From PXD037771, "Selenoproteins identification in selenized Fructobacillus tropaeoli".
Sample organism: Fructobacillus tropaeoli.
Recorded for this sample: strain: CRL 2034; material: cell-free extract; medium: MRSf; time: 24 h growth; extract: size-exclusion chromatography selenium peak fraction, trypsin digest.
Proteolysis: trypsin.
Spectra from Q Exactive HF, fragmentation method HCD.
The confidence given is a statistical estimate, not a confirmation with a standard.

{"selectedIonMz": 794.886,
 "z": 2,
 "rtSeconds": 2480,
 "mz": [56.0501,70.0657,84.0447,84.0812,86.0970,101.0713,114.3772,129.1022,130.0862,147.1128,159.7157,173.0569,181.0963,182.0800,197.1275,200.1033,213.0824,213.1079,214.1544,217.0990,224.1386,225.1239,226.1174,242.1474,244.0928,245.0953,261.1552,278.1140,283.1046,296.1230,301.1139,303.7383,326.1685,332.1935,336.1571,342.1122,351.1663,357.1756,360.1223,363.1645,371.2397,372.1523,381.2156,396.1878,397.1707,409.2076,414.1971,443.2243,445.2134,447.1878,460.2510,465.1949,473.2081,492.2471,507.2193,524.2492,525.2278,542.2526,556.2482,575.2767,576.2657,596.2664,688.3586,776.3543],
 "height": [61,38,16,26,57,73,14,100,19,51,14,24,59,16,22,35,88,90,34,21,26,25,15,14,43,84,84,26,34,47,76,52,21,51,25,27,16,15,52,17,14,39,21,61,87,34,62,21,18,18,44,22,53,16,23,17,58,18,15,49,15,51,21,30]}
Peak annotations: 147.11 y1 | 261.16 y2 | 332.19 y3 | 460.25 y4 | 575.28 y5 | 688.36 y6 | 245.10 b2 | 360.12 b3 | 473.21 b4 | 129.10 y1-H2O | 130.09 y1-NH3 | 443.22 y4-NH3 | 181.10 b2-CH4SO | 296.12 b3-CH4SO | 342.11 b3-H2O | 409.21 b4-CH4SO | 556.25 b5-H2O | 217.10 a2 | 445.21 a4 | 326.17 int. PDL | 357.18 int. QID | 70.07 imm P | 84.04 imm Q-NH3 | 84.08 imm K-NH3 | 86.10 imm L/I | 101.07 imm Q
Candidate: M[Oxidation]PDLTQAQIDQANK
Confidence: almost certain
Chemical formula: C65H109N19O25S
Bonds covered: 9 of 13
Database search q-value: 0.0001
From protein: Exopolysaccharide export protein/domain GumC/Wzc1 (GumC) (R53137_KAKDMLNK_00104, A0ABN9YNG7)
Protein's organism: Fructobacillus tropaeoli
Neutral mass: 1587.757 Da